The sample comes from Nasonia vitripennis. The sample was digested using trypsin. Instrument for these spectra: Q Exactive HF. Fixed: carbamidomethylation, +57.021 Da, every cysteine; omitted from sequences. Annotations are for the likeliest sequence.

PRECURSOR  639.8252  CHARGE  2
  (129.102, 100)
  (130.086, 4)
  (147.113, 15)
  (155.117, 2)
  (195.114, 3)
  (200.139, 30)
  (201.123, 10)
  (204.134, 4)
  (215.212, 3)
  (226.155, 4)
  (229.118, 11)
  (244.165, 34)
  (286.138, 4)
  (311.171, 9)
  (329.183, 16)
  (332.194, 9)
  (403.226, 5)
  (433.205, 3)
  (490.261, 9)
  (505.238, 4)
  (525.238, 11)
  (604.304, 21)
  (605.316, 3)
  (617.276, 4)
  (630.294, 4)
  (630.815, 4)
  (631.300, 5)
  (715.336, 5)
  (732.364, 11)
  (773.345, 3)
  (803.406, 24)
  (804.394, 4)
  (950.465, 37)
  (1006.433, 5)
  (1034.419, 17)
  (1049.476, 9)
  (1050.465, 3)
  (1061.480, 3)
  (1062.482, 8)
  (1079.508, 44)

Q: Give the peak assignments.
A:
mz,ion
129.102,y1-H2O
130.086,y1-NH3
147.113,y1
200.139,b2
311.171,b3-H2O
329.183,b3
332.194,y3
403.226,y4
490.261,y5
604.304,y6
630.815,precursor-H2O²⁺
631.300,precursor-NH3²⁺
715.336,y7-NH3
732.364,y7
803.406,y8
950.465,y9
1062.482,y10-NH3
1079.508,y10

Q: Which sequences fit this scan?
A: AKEFAQNSAGQK, probability 0.99

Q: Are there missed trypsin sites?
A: 1, on the C-terminal side of K2.

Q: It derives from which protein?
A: Hypoxia up-regulated protein 1 (A0A7M7H442), residues 151 to 162; it is shared, with other genes numbering 2.